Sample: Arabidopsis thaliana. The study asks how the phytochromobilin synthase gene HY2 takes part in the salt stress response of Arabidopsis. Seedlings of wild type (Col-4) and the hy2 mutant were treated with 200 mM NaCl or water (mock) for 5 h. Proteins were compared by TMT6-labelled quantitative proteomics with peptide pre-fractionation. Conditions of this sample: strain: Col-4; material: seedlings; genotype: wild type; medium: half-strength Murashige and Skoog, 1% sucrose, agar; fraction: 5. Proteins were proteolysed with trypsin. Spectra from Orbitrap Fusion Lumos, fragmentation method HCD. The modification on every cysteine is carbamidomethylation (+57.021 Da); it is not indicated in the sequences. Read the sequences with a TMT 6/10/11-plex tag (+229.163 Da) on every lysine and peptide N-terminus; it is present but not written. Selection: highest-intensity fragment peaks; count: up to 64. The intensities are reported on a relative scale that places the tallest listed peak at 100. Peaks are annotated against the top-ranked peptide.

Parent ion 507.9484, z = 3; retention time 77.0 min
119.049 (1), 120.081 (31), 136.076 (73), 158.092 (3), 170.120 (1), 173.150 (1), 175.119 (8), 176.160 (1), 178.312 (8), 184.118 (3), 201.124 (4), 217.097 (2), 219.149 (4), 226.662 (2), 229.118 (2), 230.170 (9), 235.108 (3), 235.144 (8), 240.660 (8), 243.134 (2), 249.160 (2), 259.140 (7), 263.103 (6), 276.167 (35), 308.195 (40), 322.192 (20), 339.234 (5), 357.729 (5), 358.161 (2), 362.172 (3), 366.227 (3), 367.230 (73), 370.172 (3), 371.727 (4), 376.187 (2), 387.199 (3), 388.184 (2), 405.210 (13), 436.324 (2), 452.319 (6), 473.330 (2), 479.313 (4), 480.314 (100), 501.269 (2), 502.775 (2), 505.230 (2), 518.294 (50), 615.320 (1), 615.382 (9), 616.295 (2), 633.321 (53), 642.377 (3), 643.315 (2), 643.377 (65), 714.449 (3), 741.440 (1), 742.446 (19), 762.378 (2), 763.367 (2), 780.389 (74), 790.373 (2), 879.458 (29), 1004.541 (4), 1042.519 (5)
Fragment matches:
- y1, 175.119
- y2, 276.167
- y3, 405.210
- y4, 518.294
- y5, 633.321
- y6, 780.389
- y7, 879.458
- y8, 1042.519
- b1, 367.230
- b1^2+, 184.118
- b2, 480.314
- b2^2+, 240.660
- b3, 643.377
- b3^2+, 322.192
- b4, 742.446
- b4^2+, 371.727
- b6, 1004.541
- b6^2+, 502.775
- y1-NH3, 158.092
- y2-NH3, 259.140
- y3-H2O, 387.199
- y3-NH3, 388.184
- y4-NH3, 501.269
- y5-NH3, 616.295
- y6-H2O, 762.378
- y6-NH3, 763.367
- a1, 339.234
- a2, 452.319
- a3, 615.382
- a4, 714.449
- int DL-CO, 201.124
- int DL, 229.118
- int FD-CO, 235.108
- int LE, 243.134
- int FD, 263.103
- int DLE, 358.161
- int VFD, 362.172
- int FDL, 376.187
- int FDLE, 505.230
- imm. F, 120.081
- imm. Y, 136.076
- intact tag, 230.170
Ranked matches:
1) HLYVFDLETR 99%
Modifications: only the fixed ones
Molecular formula: C68[13C]4H109N16[15N]O19
Precursor mass error: +2.9 ppm
Share of listed intensity explained: 88%
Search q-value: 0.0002
Residues the ladder does not order: none